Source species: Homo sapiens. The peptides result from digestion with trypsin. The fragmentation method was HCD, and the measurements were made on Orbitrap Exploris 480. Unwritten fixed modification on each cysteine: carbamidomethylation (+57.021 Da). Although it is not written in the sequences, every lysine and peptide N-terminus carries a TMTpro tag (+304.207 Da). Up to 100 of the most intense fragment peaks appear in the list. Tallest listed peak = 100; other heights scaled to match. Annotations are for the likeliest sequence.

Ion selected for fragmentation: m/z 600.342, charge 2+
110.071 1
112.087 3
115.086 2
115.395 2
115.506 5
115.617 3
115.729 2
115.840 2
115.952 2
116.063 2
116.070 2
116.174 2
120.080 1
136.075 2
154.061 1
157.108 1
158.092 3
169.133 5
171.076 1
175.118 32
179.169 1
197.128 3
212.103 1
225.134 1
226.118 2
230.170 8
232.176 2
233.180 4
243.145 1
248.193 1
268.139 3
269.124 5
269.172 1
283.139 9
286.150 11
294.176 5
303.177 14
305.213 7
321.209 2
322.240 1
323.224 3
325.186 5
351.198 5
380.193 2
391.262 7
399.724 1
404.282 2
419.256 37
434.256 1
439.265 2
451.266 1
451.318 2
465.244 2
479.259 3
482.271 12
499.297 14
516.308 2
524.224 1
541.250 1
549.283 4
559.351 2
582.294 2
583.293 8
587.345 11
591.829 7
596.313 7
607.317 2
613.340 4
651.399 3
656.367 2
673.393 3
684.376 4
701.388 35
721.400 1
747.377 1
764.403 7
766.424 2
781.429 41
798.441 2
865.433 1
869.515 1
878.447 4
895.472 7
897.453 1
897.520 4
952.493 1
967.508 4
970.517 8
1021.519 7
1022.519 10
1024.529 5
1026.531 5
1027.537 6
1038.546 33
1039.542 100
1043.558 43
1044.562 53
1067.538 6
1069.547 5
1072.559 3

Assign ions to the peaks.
[(175.12, "y1"), (303.18, "y2"), (499.30, "y4"), (613.34, "y5"), (684.38, "y6"), (781.43, "y7"), (419.26, "b1"), (516.31, "b2"), (587.35, "b3"), (701.39, "b4"), (798.44, "b5"), (157.11, "y1-H2O"), (158.09, "y1-NH3"), (286.15, "y2-NH3"), (482.27, "y4-NH3"), (596.31, "y5-NH3"), (764.40, "y7-NH3"), (391.26, "a1"), (559.35, "a3"), (673.39, "a4"), (591.83, "parent-NH3^2+"), (283.14, "int(PAN)"), (325.19, "int(PVQ)"), (380.19, "int(PANP)"), (479.26, "int(PANPV)"), (607.32, "int(PANPVQ)"), (112.09, "immonium R-NH3"), (305.21, "intact tag")]

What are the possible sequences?
NPANPVQR
Match probability: 99%